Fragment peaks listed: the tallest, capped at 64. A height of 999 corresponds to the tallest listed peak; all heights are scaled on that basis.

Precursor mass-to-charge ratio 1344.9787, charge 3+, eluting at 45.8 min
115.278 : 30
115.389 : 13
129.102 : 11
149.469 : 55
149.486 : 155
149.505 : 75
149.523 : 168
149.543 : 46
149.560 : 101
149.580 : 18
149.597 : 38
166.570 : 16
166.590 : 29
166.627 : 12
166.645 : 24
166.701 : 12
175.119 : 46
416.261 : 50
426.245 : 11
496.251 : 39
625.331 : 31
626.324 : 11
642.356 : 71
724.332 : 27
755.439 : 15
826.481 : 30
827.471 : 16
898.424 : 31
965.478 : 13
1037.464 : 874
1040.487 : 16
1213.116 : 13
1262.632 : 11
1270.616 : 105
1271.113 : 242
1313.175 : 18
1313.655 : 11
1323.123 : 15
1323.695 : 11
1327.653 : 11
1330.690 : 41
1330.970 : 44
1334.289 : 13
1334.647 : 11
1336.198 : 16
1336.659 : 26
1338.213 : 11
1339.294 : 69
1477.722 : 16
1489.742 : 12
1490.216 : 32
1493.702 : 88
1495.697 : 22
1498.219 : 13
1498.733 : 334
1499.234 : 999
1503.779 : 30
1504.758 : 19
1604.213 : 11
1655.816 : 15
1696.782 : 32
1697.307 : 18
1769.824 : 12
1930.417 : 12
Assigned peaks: 175.119 = y1, 416.261 = y3, 496.251 = b4, 625.331 = y5-17, 642.356 = y5, 724.332 = b6, 755.439 = y6, 826.481 = y7, 898.424 = b15^2+, 1037.464 = b9, 1270.616 = b22^2+, 1271.113 = b22^2+ iso1, 1339.294 = precursor-17^3+, 1489.742 = y26-18^2+, 1490.216 = y26-17^2+, 1493.702 = y13, 1498.733 = y26^2+, 1499.234 = y26^2+ iso1, 1604.213 = b28^2+
Proposed peptide: (pyro)-QRVENNPTDPQTRFELGQALFDCGNYTEAIPELQR
Match confidence: strong, 90%
Modified residues: cyclisation to pyroglutamate on the N-terminus
Formula: C174H266N50O59S
Mass error: +1.8 ppm
Matched intensity: 70%
Cleavages seen: 10 of 34
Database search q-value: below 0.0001
Source protein: Tetratricopeptide repeat protein (Amuc_1443, B2UKZ2)
Location: 333-367
Species: Akkermansia muciniphila
Observed mass: 4031.914 Da

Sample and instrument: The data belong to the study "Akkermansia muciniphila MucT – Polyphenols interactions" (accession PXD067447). In terms of species, the sample is from Akkermansia muciniphila ATCC BAA-835. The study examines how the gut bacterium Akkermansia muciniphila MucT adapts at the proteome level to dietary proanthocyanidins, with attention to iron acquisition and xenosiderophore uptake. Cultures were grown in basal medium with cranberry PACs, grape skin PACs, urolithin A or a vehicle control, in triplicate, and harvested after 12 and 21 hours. Experimental condition: strain: MucT (ATCC BAA-835); material: cells; medium: basal medium; treatment: vehicle control; time: 21 h. The digestion used trypsin. MS/MS on Orbitrap Exploris 480, fragmentation by HCD.